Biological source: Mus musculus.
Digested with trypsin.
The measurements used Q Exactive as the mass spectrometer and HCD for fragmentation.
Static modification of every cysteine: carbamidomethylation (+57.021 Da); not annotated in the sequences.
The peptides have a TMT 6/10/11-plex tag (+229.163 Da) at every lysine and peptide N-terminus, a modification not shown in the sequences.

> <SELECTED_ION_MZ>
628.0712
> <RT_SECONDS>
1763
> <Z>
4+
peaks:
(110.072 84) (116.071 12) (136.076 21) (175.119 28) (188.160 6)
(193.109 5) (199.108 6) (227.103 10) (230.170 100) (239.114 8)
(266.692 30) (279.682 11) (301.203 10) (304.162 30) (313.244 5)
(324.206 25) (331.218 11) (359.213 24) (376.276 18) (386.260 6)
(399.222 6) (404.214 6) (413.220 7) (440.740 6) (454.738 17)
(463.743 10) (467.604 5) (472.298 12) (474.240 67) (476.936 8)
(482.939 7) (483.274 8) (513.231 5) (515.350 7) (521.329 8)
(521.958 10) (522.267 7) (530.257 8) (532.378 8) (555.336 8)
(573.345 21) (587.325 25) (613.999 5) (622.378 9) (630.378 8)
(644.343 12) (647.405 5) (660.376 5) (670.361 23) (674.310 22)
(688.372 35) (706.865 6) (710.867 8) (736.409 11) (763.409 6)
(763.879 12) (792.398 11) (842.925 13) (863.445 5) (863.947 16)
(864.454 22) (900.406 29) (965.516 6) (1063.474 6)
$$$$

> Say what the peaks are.
- y1 +R, 175.119
- y2 +E, 304.162
- y4 +PE, 530.257
- y6 +GS, 674.310
- y8 +PE, 900.406
- y9 +Y, 1063.474
- y10^2 +K, 710.867
- y11^2 +Y, 792.398
- y12^2 +T, 842.925
- b1 +E, 359.213
- b2 +D, 474.240
- b3 +I, 587.325
- b4 +T, 688.372
- b5^2 +H, 413.220
- b6^2 +T, 463.743
- b8^3 +YK, 482.939
- y4-NH3, 513.231
- b4-H2O, 670.361
- b5-H2O^2, 404.214
- b6-H2O^2, 454.738
- a1, 331.218
- a4, 660.376
- internal PE-CO, 199.108
- internal PE, 227.103
- internal TH, 239.114
- internal YK, 521.329
- internal TYK, 622.378
- Imm-H, 110.072
- Imm-Y, 136.076
- tag ion, 230.170
- b8^3 iso1, 483.274

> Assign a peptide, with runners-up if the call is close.
EDITHTYKYPEGSPEER (confidence 99%)

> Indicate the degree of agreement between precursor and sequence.
That is an error of +0.7 ppm, since the calculated m/z is 628.0707.